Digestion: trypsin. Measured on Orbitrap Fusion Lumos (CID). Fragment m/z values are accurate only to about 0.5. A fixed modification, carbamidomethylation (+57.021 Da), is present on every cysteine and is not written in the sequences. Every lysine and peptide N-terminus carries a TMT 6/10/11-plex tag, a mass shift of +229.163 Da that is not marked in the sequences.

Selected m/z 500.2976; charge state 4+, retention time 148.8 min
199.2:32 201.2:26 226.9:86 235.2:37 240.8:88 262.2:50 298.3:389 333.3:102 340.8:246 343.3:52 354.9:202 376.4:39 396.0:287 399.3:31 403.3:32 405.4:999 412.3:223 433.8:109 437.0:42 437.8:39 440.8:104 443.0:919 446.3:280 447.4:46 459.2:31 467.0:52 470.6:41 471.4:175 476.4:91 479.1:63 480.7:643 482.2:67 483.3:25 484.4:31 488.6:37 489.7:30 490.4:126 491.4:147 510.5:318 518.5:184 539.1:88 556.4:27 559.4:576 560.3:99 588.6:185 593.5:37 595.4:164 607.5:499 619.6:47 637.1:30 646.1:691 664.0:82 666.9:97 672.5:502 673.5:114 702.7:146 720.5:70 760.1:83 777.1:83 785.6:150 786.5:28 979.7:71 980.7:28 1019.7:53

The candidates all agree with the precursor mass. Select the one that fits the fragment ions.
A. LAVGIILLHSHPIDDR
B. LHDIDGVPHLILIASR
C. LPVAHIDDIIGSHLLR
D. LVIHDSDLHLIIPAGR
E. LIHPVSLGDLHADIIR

Result: B, LHDIDGVPHLILIASR. Matched ions (b and y): 5 for A, 32 for B, 4 for C, 3 for D and 6 for E.

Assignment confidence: 99%
Annotation: {"b2 2+": 240.8, "y2": 262.2, "b3 2+": 298.3, "y3": 333.3, "y9 3+": 340.8, "b1": 343.3, "b4 2+": 354.9, "b9 3+": 405.4, "b5 2+": 412.3, "b6 2+": 440.8, "b10 3+": 443.0, "y4": 446.3, "y4 isotope": 447.4, "b11 3+": 480.7, "b7 2+": 490.4, "y9 2+": 510.5, "b12 3+": 518.5, "b8 2+": 539.1, "y5": 559.4, "y5 isotope": 560.3, "y11 2+": 588.6, "b3": 595.4, "b9 2+": 607.5, "y12 2+": 646.1, "b10 2+": 664.0, "y6": 672.5, "y6 isotope": 673.5, "y13 2+": 702.7, "b11 2+": 720.5, "y14 2+": 760.1, "b12 2+": 777.1, "y7": 785.6, "y7 isotope": 786.5, "b7": 979.7, "b7 isotope": 980.7, "y9": 1019.7}